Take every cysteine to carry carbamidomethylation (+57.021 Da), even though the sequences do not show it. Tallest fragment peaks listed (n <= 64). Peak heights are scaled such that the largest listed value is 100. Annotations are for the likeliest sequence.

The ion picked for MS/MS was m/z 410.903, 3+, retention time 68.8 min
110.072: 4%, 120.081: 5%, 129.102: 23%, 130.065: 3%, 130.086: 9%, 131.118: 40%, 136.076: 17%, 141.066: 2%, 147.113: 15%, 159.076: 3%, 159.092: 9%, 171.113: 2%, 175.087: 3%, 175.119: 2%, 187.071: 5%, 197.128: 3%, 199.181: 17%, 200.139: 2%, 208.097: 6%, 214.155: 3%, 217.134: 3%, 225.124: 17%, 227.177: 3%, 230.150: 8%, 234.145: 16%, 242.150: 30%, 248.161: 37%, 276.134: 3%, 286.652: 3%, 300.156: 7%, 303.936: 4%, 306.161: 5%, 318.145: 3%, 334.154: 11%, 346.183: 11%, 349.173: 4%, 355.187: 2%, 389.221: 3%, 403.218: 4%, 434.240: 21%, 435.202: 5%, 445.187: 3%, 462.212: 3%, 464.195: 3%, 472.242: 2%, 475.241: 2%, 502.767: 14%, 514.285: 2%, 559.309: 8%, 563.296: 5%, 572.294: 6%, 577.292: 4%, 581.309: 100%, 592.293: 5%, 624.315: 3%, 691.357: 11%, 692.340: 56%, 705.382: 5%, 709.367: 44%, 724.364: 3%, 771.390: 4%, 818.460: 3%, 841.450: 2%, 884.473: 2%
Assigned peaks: y1 +K 147.113 | y2 +S 234.145 | y3 +N[Deamidated] 349.173 | y3^2 175.087 | y4 +D 464.195 | y5 +K 592.293 | y6 +L 705.382 | y7 +L 818.460 | y9^2 +GE 502.767 | y10^2 +L 559.309 | b2 +LL 227.177 | y1-H2O 129.102 | y1-NH3 130.086 | a2 199.181
Candidate: LLGELLKDN[Deamidated]SK
Estimated confidence: near certain, 99%
Not ruled out: none in contention
Modified residues: deamidation on N9
Formula: C54H95N13O19
Source protein: Transaldolase (Taldo1, Q93092)
Residues: 259-269
Protein's organism: Mus musculus
Stretches of unproven order: G3-E4

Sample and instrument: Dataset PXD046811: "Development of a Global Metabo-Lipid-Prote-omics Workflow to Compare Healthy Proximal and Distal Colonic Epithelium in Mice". Sample species: Mus musculus. Protease: trypsin. Note that the data were acquired on Q Exactive HF-X with HCD fragmentation.